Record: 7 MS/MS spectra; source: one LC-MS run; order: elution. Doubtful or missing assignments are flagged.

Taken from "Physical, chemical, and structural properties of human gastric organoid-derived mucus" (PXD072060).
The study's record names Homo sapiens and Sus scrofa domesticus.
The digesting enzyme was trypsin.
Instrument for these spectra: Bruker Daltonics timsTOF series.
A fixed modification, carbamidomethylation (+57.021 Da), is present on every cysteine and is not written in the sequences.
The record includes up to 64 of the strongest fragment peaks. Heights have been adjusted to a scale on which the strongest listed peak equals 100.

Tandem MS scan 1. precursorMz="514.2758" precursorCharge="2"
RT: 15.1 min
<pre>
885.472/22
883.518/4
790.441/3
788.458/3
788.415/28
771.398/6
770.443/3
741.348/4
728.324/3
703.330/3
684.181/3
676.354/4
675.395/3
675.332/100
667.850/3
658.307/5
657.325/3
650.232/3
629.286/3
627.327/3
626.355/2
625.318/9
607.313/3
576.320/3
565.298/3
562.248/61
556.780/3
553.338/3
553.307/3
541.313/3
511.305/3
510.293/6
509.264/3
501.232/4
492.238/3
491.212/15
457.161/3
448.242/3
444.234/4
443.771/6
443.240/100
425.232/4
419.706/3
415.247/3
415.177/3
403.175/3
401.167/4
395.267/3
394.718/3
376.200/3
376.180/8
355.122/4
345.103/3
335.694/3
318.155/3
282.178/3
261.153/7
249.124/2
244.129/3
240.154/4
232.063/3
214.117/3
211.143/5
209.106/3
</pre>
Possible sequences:
* AAPLLADDNK - 0.99
Precursor error: +2.4 ppm
Protein: Arylacetamide deacetylase (AADAC, P22760)
Observed mass: 1026.537 Da
Peak identities: {"443.24": "y8++", "675.33": "y6", "562.25": "y5", "788.42": "y7", "885.47": "y8", "491.21": "y4", "625.32": "int PLLADD", "376.18": "y3", "261.15": "y2", "510.29": "int PLLAD", "771.40": "y7-NH3", "211.14": "int PL", "658.31": "y6-NH3", "395.27": "int APLL", "657.33": "y6-H2O", "394.72": "y7++", "244.13": "y2-NH3", "345.10": "int DDN"}

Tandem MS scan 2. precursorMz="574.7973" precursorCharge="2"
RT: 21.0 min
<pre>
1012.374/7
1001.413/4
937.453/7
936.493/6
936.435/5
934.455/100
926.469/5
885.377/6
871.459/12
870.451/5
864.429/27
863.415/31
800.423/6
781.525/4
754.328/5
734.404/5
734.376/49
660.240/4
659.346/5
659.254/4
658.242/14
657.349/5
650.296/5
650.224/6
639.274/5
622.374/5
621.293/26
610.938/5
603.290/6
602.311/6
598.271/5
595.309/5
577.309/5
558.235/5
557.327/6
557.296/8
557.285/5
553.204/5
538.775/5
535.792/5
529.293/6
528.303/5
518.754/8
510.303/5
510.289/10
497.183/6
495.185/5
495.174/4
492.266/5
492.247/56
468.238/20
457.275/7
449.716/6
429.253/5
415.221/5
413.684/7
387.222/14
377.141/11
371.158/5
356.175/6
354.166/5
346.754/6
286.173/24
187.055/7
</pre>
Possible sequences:
* TIAELEPM(+15.99)TK - 0.99
Precursor error: +0.5 ppm
Protein: V-set and immunoglobulin domain-containing protein 1 (VSIG1, Q86XK7)
Observed mass: 1147.580 Da
Peak identities: {"934.46": "y8", "492.25": "y4", "734.38": "y6", "863.42": "y7", "621.29": "y5", "286.17": "b3", "387.22": "a4", "510.29": "b5-H2O", "557.30": "y5-CH4SO", "603.29": "y5-H2O", "415.22": "b4", "528.30": "b5", "657.35": "b6"}

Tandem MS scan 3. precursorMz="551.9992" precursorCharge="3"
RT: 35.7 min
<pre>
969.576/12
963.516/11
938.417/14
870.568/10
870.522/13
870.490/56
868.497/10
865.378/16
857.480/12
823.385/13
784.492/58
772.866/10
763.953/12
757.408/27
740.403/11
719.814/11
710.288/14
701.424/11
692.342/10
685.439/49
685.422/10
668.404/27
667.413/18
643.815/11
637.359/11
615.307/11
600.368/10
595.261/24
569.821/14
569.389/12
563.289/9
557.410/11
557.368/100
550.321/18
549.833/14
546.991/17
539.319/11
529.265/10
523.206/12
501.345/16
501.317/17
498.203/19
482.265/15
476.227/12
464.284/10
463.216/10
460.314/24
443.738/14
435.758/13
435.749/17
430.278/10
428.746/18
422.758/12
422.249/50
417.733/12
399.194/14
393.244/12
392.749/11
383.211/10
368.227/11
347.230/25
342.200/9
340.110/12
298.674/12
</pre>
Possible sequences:
* KKELEEIVQPIISK - 0.90
Precursor error: +2.7 ppm
Observed mass: 1652.976 Da
Peak identities: {"557.37": "y5", "784.49": "y7", "870.49": "b7", "668.40": "y6-NH3", "757.41": "b6", "347.23": "y3", "460.31": "y4", "667.41": "y6-H2O", "435.75": "b7++", "569.82": "y10-NH3++", "969.58": "b8", "368.23": "b3-H2O", "392.75": "y7++", "685.42": "y6", "342.20": "int EIV"}

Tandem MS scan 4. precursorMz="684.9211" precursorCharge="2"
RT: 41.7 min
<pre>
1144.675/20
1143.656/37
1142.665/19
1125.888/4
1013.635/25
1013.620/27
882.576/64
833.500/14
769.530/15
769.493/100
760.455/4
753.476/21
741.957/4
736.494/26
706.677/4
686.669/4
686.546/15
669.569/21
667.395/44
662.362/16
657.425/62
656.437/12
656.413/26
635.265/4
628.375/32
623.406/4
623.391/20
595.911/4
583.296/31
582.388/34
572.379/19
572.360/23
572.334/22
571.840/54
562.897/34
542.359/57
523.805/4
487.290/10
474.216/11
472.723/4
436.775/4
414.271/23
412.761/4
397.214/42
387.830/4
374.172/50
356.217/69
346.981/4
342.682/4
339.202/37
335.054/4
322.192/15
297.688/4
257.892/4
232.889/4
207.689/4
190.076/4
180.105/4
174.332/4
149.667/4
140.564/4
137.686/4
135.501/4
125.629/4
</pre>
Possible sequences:
* LLEMILNKPGLK - 0.99
Precursor error: +4.8 ppm
Protein: Aldo-keto reductase family 1 member C2 (AKR1C2, P52895)
Observed mass: 1367.828 Da
Peak identities: {"769.49": "y7", "356.22": "b3", "882.58": "y8", "542.36": "y5", "571.84": "y10++", "374.17": "int LEM", "628.38": "y11++", "1013.62": "y9", "656.41": "y6", "414.27": "y4", "1142.67": "y10"}

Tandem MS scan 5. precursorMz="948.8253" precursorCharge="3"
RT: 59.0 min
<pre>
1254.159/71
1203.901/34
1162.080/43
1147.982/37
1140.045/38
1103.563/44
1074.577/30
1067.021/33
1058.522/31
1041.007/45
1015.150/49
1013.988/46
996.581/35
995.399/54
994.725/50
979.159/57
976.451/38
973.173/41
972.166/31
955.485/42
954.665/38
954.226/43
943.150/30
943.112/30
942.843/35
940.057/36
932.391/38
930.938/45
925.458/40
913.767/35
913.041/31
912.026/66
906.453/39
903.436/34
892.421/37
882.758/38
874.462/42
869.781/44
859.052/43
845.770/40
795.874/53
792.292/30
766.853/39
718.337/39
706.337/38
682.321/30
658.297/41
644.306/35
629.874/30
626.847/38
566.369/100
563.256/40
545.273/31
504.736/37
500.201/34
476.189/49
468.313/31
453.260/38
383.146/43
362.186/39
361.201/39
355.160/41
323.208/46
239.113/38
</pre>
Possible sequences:
* THTCPPCPAPELLGGPSVFLFPPKPK - 0.60
* something else - 0.40
Observed mass: 2843.454 Da
Peak identities: {"566.37": "y5", "912.03": "y17++", "476.19": "b8++", "1140.05": "b21++", "239.11": "b2", "500.20": "b4", "943.15": "p-NH3+++"}

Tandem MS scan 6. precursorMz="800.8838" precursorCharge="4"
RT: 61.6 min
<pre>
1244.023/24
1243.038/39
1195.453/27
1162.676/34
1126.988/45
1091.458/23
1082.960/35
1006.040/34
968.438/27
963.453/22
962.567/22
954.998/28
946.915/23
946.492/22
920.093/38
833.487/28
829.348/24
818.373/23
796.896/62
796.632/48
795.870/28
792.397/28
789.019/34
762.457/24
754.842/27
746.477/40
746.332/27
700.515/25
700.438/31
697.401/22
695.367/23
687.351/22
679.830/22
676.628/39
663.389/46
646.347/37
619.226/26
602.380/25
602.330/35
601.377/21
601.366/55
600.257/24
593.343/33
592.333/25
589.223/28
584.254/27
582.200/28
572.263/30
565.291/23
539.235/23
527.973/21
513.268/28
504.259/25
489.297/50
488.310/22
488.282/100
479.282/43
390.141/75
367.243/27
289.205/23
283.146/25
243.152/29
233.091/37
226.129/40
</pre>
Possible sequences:
* (-17.03)-QYTVHGDCSYVLTKPCDSSAFTVLAELR - 0.90
Precursor error: +3.3 ppm
Protein: Mucin-5AC (MUC5AC, P98088)
Observed mass: 3199.506 Da
Peak identities: {"488.28": "y4", "601.37": "y5", "796.63": "p-NH3++++", "1126.99": "b20++", "1082.96": "b19-NH3++", "700.44": "y6", "589.22": "b10-NH3++", "818.37": "b14++", "1091.46": "b19++", "565.29": "y15+++", "946.92": "b16++"}

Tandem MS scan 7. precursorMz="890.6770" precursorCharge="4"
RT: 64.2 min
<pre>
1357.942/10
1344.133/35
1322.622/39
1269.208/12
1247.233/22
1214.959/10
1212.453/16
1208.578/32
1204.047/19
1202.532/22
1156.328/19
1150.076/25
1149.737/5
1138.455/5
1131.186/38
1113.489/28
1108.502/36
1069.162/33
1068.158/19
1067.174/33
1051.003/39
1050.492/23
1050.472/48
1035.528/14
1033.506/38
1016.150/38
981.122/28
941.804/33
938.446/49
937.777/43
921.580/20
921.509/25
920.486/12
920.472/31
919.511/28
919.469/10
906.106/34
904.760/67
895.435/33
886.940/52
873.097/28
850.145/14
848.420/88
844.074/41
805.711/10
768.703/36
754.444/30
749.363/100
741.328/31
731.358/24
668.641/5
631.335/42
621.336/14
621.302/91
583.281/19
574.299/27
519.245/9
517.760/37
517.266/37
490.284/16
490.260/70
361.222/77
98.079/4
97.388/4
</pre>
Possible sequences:
* GLATFCLDKDALRDEYDDLSDLNAVQMESVR - 0.90
Precursor error: +5.1 ppm
Protein: Membrane-associated progesterone receptor component 2 (PGRMC2, O15173)
Observed mass: 3558.679 Da
Peak identities: {"749.36": "y6", "621.30": "y5", "848.42": "y7", "361.22": "y3", "490.26": "b5", "904.76": "b24+++", "937.78": "b25+++", "1033.51": "y9", "517.27": "y9++", "1067.17": "b28+++", "731.36": "y13++", "919.47": "y8"}